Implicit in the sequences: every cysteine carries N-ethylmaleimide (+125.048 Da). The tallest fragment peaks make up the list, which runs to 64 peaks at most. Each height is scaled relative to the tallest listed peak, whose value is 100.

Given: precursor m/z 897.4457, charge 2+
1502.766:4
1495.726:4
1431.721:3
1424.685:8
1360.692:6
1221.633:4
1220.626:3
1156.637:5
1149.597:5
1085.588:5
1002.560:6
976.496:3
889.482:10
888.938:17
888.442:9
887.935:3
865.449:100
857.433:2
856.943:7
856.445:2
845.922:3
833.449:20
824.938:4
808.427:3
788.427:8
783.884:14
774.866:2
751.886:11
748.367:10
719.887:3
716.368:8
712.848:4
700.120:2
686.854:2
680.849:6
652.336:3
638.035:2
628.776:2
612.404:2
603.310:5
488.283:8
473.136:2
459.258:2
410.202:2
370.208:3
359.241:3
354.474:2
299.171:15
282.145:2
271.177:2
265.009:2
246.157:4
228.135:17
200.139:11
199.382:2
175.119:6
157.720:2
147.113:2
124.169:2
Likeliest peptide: NLAAGM(+15.99)AM(+15.99)ITGKDEIAR
Reliability: almost certain, 99%
Mods: oxidation on M6 and oxidation on M8
Molecular formula: C73H128N22O26S2
Theoretical neutral mass: 1792.8812 Da
Error: -2.4 ppm
Cleavages seen: 13 of 16
Protein: Not1, isoform H (Not1, A0A0B4LEZ3)
Protein positions: 1564-1580
Organism: Drosophila melanogaster
Observed mass: 1792.877 Da
Matched peaks: precursor-CH4SO++ (865.449), b2 (228.135), precursor-NH3++ (888.938), b3 (299.171), y15++ (783.884), a2 (200.139), y15-CH4SO++ (751.886), y14++ (748.367), y8 (889.482), precursor-H2O++ (888.442), y4 (488.283), y7 (788.427), y14-CH4SO++ (716.368), y13 (1424.685), y1 (175.119), y9 (1002.560), y13-CH4SO (1360.692), y13-CH4SO++ (680.849), y5 (603.310), y11-CH4SO (1156.637), y10 (1149.597), y14 (1495.726), y15-CH4SO (1502.766), y13++ (712.848), y11 M+1 (1221.633), y2 (246.157), b4 (370.208), y11 (1220.626), y3 (359.241), y14-CH4SO (1431.721), a3 (271.177), b3-NH3 (282.145), b5-NH3 (410.202)

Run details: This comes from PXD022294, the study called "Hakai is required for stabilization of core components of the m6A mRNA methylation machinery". Derived from Drosophila melanogaster. Conditions of this sample: strain: S2R+; material: cells; genotype: control knockdown (lacZ dsRNA). Proteolysis was carried out with trypsin. Spectra were acquired by HCD fragmentation; the instrument was Q Exactive Plus.